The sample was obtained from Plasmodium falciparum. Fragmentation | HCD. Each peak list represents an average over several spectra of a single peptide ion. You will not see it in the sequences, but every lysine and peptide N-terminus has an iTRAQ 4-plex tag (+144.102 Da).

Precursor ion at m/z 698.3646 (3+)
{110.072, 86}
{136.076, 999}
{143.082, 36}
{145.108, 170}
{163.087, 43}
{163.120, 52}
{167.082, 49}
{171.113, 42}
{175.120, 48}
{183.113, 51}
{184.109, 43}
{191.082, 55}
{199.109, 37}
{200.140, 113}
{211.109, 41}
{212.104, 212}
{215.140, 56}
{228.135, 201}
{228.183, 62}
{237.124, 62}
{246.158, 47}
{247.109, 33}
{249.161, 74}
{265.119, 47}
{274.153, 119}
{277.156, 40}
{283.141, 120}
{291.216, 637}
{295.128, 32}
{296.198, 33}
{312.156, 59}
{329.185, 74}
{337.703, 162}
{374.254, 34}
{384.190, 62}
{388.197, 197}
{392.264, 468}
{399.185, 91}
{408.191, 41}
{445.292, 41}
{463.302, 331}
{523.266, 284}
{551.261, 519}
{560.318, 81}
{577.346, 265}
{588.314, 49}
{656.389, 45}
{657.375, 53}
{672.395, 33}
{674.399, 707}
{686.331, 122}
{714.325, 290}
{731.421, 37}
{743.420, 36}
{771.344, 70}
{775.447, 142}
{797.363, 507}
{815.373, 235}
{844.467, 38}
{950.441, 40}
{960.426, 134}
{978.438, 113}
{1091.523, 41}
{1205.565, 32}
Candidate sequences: {"ENYYTYLNITPNATK": "99%"}
Molecular formula: C90[13C]6H145N21[15N]2O29
Matched intensity: 89%
Bond coverage: 14 of 14
Assigned peaks:
136.076  Y immonium
145.108  cleaved tag
171.113  int. TP-CO
184.109  int. PN-CO
199.109  int. TP
200.140  int. LN-CO
212.104  int. PN
215.140  int. IT
228.135  int. LN
237.124  int. YT-CO
246.158  a1
247.109  int. YT-H2O
249.161  int. YL-CO
265.119  int. YT
274.153  b1
277.156  int. YL
283.141  int. PNA
291.216  y1
329.185  int. NIT
337.703  y5^2
374.254  y2-H2O
384.190  int. TPNA
388.197  b2
392.264  y2
445.292  y3-H2O
463.302  y3
523.266  a3
551.261  b3
560.318  y4-NH3
577.346  y4
656.389  y5-H2O
657.375  y5-NH3
674.399  y5
686.331  a4
714.325  b4
775.447  y6
797.363  b5-H2O
815.373  b5
950.441  a6
960.426  b6-H2O
978.438  b6
1091.523  b7
1205.565  b8